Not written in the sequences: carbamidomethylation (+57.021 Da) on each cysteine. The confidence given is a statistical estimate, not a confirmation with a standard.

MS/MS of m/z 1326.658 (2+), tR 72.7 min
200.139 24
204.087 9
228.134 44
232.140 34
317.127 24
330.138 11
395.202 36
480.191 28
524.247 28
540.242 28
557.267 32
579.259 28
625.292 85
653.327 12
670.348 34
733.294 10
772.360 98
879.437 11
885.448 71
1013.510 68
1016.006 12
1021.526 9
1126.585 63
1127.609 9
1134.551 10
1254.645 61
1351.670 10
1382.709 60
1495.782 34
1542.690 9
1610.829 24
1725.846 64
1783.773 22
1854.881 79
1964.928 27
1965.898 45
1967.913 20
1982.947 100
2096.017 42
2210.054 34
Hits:
#1 NLSQNIQEDDLQQLQLFTEYGR (prob. 99%)
PTMs: none
Molecular formula: C114H178N32O41
Source protein: Atlastin-3 (ATL3, Q6DD88)
Position in protein: 173-194
Organism: Homo sapiens
Observed mass: 2651.301 Da
Order not shown by the fragments: N1-L2, S3-Q4, G21-R22
Ions assigned:
- y16, 1982.947
- y6, 772.360
- y5, 625.292
- y15, 1854.881
- y7, 885.448
- y8, 1013.510
- y14, 1725.846
- y9, 1126.585
- y10, 1254.645
- y11, 1382.709
- y16-NH3, 1965.898
- b2, 228.134
- y17, 2096.017
- y3, 395.202
- y18, 2210.054
- y12, 1495.782
- y2, 232.140
- b6, 670.348
- b5, 557.267
- y4, 524.247
- b5-NH3, 540.242
- y16-H2O, 1964.928
- y13, 1610.829
- a2, 200.139
- b6-NH3, 653.327
- internal-SQN, 330.138

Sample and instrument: Material from Homo sapiens was analysed. The sample: strain: HCA2-hTert; material: primary fibroblasts; genotype: ATG7 knockout; treatment: heavy SILAC labeling (13C6 Arg, 13C6 Lys); time: 2 days of labeling; medium: SILAC MEM with 15% dialyzed FBS; setting: confluent quiescent culture. Dissociation method: HCD.